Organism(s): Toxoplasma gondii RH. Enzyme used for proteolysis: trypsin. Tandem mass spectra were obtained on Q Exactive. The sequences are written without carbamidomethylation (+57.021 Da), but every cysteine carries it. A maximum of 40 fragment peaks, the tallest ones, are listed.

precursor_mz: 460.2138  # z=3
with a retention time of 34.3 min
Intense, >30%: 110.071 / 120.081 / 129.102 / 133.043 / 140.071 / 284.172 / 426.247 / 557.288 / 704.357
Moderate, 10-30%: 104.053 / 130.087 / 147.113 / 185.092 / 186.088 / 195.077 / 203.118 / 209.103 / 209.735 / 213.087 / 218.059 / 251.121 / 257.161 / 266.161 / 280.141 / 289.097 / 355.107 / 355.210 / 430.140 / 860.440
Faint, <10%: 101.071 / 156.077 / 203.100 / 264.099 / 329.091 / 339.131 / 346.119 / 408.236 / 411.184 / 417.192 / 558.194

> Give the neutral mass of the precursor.
The neutral mass is 1377.620 Da, from (m/z − 1.00728) × 3.

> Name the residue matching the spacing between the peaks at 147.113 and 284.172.
Peak-to-peak difference 137.059; matches histidine (H), residue mass 137.059.

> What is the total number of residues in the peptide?
Peptide length = 13 residues.

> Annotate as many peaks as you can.
147.113	y1
284.172	y2
355.210	y3
426.247	y4
557.288	y5
704.357	y6
860.440	y8
129.102	y1-H2O
130.087	y1-NH3
266.161	y2-H2O
408.236	y4-H2O
213.087	b2-H2O
430.140	b4-H2O
558.194	b6-H2O
203.100	a2
186.088	internal GAG
209.103	internal AH
218.059	internal CG
280.141	internal AAH
289.097	internal CGA
346.119	internal CGAG
411.184	internal MAAH
104.053	Imm-M
110.071	Imm-H
120.081	Imm-F
133.043	Imm-C(cam)

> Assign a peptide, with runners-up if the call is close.
ETCGAGVFMAAHK, probability 99%

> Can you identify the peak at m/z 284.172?
m/z 284.172: y2, the last 2 residues (HK), charge 1+.

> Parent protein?
Ribosomal-ubiquitin protein RPS27A (BN1205_006260, B9PQ37), residues 124 to 136.

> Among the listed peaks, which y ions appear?
y1, y2, y3, y4, y5, y6 and y8.

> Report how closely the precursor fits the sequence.
The calculated m/z equals 460.2129; accordingly, the error equals +1.9 ppm.